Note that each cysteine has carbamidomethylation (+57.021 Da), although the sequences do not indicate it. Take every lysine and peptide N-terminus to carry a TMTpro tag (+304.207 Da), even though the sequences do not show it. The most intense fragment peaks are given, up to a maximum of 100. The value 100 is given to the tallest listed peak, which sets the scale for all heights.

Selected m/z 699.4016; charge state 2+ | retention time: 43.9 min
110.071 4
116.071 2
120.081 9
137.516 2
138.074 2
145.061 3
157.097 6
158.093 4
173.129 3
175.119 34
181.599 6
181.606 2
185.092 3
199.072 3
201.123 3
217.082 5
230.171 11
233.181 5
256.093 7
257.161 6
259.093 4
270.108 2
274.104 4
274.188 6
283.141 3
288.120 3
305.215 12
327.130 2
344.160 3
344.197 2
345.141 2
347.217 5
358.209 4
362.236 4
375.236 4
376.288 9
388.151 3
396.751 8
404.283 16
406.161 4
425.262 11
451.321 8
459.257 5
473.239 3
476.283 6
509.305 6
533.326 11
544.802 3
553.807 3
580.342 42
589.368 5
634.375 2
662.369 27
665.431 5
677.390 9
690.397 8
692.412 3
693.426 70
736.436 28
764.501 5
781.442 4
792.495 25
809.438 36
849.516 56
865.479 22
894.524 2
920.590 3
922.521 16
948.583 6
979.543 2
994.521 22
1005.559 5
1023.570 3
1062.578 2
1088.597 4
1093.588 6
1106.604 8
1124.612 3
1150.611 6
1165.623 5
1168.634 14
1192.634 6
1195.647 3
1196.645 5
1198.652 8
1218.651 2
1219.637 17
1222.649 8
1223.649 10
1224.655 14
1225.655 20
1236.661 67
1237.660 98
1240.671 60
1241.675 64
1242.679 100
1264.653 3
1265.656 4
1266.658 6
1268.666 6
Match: VEEFLTTVR
Confidence: 99%
Runners-up: none found
Calculated mass: 1396.7887 Da
Share of listed intensity explained: 26%
Cleavages seen: 8 of 8
From protein: Death-inducer obliterator 1 (Dido1, Q8C9B9)
Position in protein: 72-80
Precursor neutral mass: 1396.789 Da
Stretches of unproven order: none
Annotation:
175.119 → y1
274.188 → y2
375.236 → y3
476.283 → y4
589.368 → y5
736.436 → y6
865.479 → y7
994.521 → y8
404.283 → b1
533.326 → b2
662.369 → b3
809.438 → b4
922.521 → b5
1023.570 → b6
1124.612 → b7
158.093 → y1-NH3
257.161 → y2-NH3
358.209 → y3-NH3
459.257 → y4-NH3
1005.559 → b6-H2O
1106.604 → b7-H2O
376.288 → a1
634.375 → a3
781.442 → a4
894.524 → a5
690.397 → prec-H2O++
388.151 → internal-EEF-H2O
406.161 → internal-EEF
120.081 → immonium F
305.215 → tag ion

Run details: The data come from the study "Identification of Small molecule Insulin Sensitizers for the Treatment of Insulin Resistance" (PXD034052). Taxonomy: Mus musculus. Recorded for this sample: multiplex: pooled TMTpro-16plex channels of mixed experimental conditions. The sample was digested using trypsin. Spectra were recorded on Orbitrap Eclipse using HCD fragmentation.